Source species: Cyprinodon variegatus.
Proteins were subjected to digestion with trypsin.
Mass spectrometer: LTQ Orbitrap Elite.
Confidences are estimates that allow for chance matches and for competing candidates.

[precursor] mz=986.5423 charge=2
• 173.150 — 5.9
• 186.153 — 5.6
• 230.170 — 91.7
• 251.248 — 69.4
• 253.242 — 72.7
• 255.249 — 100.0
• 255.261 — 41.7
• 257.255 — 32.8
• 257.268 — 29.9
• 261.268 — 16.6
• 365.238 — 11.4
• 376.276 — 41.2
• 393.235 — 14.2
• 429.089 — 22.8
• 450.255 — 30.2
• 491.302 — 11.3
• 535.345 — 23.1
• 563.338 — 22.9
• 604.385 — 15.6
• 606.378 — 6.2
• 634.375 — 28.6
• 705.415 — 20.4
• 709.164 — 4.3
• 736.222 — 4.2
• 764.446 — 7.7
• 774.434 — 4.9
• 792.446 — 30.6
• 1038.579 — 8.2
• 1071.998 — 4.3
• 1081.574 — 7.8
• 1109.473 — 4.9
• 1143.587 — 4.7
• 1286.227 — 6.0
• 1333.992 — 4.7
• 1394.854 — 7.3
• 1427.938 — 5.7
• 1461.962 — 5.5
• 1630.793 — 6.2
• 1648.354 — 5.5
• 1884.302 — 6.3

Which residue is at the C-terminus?
Lysine [K].

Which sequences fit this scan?
[TMT6plex]-YGLAASVFTNDIDK[TMT6plex]
Estimated probability: 0.99

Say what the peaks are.
  230.170 whole tag
  376.276 y1
  792.446 b6
  450.255 b2
  634.375 b4
  535.345 a3
  563.338 b3
  705.415 b5
  604.385 y3
  393.235 b1
  365.238 a1
  491.302 y2
  1038.579 b8
  1081.574 y7
  764.446 a6
  606.378 a4
  774.434 b6-H2O

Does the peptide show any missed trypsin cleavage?
Zero missed sites.

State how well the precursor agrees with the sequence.
The deviation from the calculated m/z of 986.5432 is -0.9 ppm.